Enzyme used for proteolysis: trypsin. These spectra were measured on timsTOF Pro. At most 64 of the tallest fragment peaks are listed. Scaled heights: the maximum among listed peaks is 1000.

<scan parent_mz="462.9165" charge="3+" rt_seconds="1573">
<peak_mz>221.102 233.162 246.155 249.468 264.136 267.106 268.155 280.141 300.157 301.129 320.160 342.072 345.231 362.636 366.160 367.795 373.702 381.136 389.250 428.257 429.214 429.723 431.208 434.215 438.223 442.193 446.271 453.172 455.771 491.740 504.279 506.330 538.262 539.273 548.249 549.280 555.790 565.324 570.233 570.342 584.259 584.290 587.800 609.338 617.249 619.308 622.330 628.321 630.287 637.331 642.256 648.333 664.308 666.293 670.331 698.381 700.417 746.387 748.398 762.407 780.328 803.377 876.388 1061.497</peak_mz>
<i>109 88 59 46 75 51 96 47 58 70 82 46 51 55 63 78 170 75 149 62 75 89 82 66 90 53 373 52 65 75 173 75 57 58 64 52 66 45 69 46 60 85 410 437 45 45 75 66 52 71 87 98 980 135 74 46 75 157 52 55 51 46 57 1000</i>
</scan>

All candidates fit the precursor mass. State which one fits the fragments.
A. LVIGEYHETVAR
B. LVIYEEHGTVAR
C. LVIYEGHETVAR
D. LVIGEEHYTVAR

(D)
How many b and y ions match? 7 for A, 6 for B, 6 for C and 10 for D.

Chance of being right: 0.99
Marked peaks:
- y2, 246.155
- IGE internal, 300.157
- HY internal, 301.129
- y3, 345.231
- y6²⁺, 373.702
- y4-H2O, 428.257
- y7-H2O²⁺, 429.214
- y7²⁺, 438.223
- y4, 446.271
- GEEH internal, 453.172
- y10²⁺, 587.800
- y5, 609.338
- y11-H2O²⁺, 628.321
- y11²⁺, 637.331
- y6, 746.387
- y9, 1061.497